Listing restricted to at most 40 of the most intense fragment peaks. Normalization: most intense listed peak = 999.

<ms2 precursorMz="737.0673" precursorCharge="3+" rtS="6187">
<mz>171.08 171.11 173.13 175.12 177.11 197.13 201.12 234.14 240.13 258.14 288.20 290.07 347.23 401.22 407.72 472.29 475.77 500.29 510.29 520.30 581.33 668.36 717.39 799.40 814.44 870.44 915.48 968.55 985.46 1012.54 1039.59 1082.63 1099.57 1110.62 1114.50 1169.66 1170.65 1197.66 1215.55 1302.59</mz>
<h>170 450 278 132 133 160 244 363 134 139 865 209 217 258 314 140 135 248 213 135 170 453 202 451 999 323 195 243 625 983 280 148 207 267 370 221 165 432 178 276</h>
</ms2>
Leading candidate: TVIRLPSGSGAASPTPGSAVDIR, probability 0.99
Molecular formula: C94H161N29O32 | Mass error: -2.8 ppm | Explained intensity: 52% | Bond coverage: 10 of 22 | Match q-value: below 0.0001 | Source protein: AHNAK nucleoprotein (AHNAK, A0A5F7ZZ82) | Order not fixed by the main ion series: T1-V2, I3-G10, G17-D21
Peak assignments: 175.12 (y1) | 288.20 (y2) | 717.39 (y7) | 814.44 (y8) | 407.72 (y8^2) | 915.48 (y9) | 1012.54 (y10) | 1099.57 (y11) | 201.12 (b2) | 968.55 (b10) | 1039.59 (b11) | 520.30 (b11^2) | 1110.62 (b12) | 1197.66 (b13) | 475.77 (b10-H2O^2) | 173.13 (a2) | 1082.63 (a12) | 1169.66 (a13)
Likely also present: GLSTEDAMSAYISK, 2+, precursor 736.85. Ions: 171.11 (b2) | 234.14 (y2) | 258.14 (b3) | 347.23 (y3) | 510.29 (y4) | 581.33 (y5) | 668.36 (y6) | 799.40 (y7) | 870.44 (y8) | 985.46 (y9) | 1114.50 (y10) | 1215.55 (y11) | 1302.59 (y12)

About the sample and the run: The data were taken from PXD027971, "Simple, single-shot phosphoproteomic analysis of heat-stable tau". The study covers Macaca mulatta and Rattus norvegicus. Sample details: material: dorsolateral prefrontal cortex; time: 25.3 years of age; age group: aged; extract: heat-stable fraction, total lysate (unenriched). Digestion enzyme: trypsin. Tandem mass spectra were obtained on Q Exactive.